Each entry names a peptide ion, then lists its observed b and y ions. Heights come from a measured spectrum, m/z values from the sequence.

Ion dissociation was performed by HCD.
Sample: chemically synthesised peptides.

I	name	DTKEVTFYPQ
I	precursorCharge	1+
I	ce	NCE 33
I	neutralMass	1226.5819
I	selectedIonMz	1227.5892
147.076(9) [y1]
217.082(6) [b2]
244.129(100) [y2]
345.177(25) [b3]
407.193(28) [y3]
474.219(88) [b4]
573.288(56) [b5]
655.309(13) [y5]
674.336(25) [b6]
821.404(28) [b7]
883.420(5) [y7]
984.467(36) [b8]
1081.520(4) [b9]
END

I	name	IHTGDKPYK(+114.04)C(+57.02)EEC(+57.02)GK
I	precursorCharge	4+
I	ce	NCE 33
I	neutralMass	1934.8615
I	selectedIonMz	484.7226
147.113(10) [y1]
204.134(24) [y2]
251.150(100) [b2]
326.674(2) [b6++]
352.198(15) [b3]
364.165(59) [y3]
391.644(4) [y6++]
409.219(2) [b4]
493.208(40) [y4]
509.890(3) [y11+++]
512.713(9) [y7++]
524.246(20) [b5]
524.909(11) [b12+++]
562.580(4) [y13+++]
594.245(6) [y8++]
597.259(5) [b14+++]
608.266(28) [y14+++]
622.250(29) [y5]
642.771(29) [y9++]
652.341(9) [b6]
706.818(6) [y10++]
764.332(20) [y11++]
782.281(38) [y6]
792.843(20) [y12++]
843.367(5) [y13++]
1024.419(6) [y7]
1187.482(3) [y8]
1284.535(5) [y9]
END

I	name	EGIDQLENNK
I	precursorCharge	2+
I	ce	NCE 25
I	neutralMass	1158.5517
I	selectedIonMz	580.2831
147.113(16) [y1]
187.071(35) [b2]
261.156(28) [y2]
300.155(20) [b3]
373.196(6) [y6++]
375.199(63) [y3]
415.182(10) [b4]
430.709(14) [y7++]
487.251(14) [y8++]
504.241(100) [y4]
515.762(5) [y9++]
543.241(8) [b5]
617.325(96) [y5]
656.325(6) [b6]
745.384(33) [y6]
785.368(3) [b7]
860.411(79) [y7]
973.495(6) [y8]
1030.516(4) [y9]
END

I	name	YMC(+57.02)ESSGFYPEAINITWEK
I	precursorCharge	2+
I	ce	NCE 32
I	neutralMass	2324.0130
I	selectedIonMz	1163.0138
147.113(7) [y1]
276.155(10) [y2]
295.111(21) [b2]
455.142(26) [b3]
462.235(22) [y3]
563.282(42) [y4]
584.184(6) [b4]
676.366(13) [y5]
790.409(40) [y6]
903.493(16) [y7]
962.338(4) [b8]
974.531(16) [y8]
1103.573(5) [y9]
1125.402(6) [b9]
1200.626(100) [y10]
1363.689(35) [y11]
1510.758(9) [y12]
1567.779(19) [y13]
1654.811(14) [y14]
1741.843(13) [y15]
1870.886(3) [y16]
END

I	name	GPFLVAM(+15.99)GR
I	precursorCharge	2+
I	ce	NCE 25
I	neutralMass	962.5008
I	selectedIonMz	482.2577
155.081(36) [b2]
232.140(5) [y2]
302.150(55) [b3]
379.176(9) [y3]
405.221(3) [y7++]
415.234(24) [b4]
450.213(77) [y4]
453.747(11) [y8++]
514.302(15) [b5]
549.281(100) [y5]
585.340(3) [b6]
662.365(52) [y6]
809.434(27) [y7]
END

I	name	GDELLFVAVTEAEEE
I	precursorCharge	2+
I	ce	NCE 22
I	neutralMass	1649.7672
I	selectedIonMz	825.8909
148.060(49) [y1]
277.103(33) [y2]
302.098(18) [b3]
415.182(31) [b4]
477.183(19) [y4]
528.266(35) [b5]
675.335(44) [b6]
707.273(73) [y6]
774.403(95) [b7]
806.341(32) [y7]
845.440(35) [b8]
877.379(100) [y8]
944.509(36) [b9]
976.447(31) [y9]
1123.515(33) [y10]
1236.599(14) [y11]
END

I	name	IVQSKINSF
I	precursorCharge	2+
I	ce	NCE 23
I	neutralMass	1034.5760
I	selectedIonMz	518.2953
166.086(8) [y1]
213.160(61) [b2]
253.118(9) [y2]
341.218(15) [b3]
367.161(3) [y3]
412.219(34) [y7++]
428.250(2) [b4]
435.756(4) [b8++]
461.753(15) [y8++]
480.245(2) [y4]
556.345(2) [b5]
608.340(5) [y5]
669.429(3) [b6]
695.372(32) [y6]
783.472(8) [b7]
823.431(100) [y7]
870.504(5) [b8]
922.499(10) [y8]
END

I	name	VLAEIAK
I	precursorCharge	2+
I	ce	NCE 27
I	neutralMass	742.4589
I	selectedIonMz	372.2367
147.113(7) [y1]
213.160(18) [b2]
218.150(20) [y2]
322.703(2) [y6++]
331.234(14) [y3]
460.277(7) [y4]
531.314(100) [y5]
644.398(48) [y6]
END

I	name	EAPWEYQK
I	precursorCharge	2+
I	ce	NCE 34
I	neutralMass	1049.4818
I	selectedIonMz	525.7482
147.113(15) [y1]
201.087(9) [b2]
275.171(11) [y2]
284.142(35) [y4++]
425.708(100) [y6++]
438.235(28) [y3]
567.277(40) [y4]
753.357(62) [y5]
850.409(32) [y6]
END